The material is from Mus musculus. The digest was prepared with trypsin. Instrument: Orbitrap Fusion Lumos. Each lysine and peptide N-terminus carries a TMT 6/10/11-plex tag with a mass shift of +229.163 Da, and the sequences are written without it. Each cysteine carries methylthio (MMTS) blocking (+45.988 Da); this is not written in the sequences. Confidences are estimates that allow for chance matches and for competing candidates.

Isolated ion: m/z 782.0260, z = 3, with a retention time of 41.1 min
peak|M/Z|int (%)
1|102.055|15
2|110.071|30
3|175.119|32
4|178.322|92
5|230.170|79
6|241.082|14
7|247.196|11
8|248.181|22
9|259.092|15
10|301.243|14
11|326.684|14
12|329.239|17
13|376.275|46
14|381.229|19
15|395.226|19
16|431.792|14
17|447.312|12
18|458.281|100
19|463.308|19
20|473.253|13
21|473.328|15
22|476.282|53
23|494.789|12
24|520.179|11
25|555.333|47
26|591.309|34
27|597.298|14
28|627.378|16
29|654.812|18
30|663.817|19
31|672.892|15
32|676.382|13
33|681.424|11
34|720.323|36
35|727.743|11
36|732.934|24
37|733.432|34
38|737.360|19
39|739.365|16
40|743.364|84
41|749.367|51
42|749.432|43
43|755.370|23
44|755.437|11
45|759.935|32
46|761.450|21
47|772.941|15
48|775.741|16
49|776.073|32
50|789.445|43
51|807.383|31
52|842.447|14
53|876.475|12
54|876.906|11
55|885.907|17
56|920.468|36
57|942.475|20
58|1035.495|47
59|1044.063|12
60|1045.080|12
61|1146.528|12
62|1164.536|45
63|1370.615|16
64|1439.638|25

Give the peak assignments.
- E immonium, 102.06
- H immonium, 110.07
- y1, 175.12
- cleaved tag, 230.17
- a1, 301.24
- b1, 329.24
- b5(2+), 395.23
- b2, 458.28
- b7-98(2+), 473.25
- y4, 476.28
- b3, 555.33
- y5, 591.31
- b10-98(2+), 663.82
- parent-98(3+), 749.37
- a5, 761.45
- b5, 789.45
- y7, 807.38
- b6, 876.48
- b14-98(2+), 885.91
- y8, 920.47
- y9, 1035.50
- y10-18, 1146.53
- y10, 1164.54
- y12-98, 1370.62

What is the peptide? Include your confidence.
VEPPHSS(+79.97)HEDLTDDLSTR [98%]